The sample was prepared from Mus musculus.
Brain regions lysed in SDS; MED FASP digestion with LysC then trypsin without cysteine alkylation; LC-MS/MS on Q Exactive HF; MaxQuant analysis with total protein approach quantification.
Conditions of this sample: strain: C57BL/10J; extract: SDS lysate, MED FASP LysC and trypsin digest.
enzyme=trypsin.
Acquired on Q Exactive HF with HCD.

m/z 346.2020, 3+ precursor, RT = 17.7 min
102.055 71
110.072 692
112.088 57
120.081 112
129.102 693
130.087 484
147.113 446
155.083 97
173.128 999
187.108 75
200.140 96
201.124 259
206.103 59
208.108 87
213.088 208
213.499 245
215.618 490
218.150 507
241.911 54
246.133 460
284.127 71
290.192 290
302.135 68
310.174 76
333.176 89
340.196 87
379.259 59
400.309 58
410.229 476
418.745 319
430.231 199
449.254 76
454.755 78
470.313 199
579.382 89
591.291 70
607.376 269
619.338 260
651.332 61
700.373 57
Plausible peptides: {"SLLRHPDAK": "99%"}
Formula: C45H77N15O13
Matched intensity: 73%
Taxon: Mus musculus
Observed mass: 1035.584 Da
Order not shown by the fragments: S1-L2, L3-R4
Matched peaks: 147.113 y1; 218.150 y2; 333.176 y3; 430.231 y4; 215.618 y4(2+); 418.745 y7(2+); 201.124 b2; 470.313 b4; 607.376 b5; 410.229 b7(2+); 129.102 y1-18; 130.087 y1-17; 200.140 y2-18; 173.128 a2; 340.196 precursor-18(3+); 213.088 int(PD); 284.127 int(PDA); 110.072 immonium H; 112.088 immonium R-17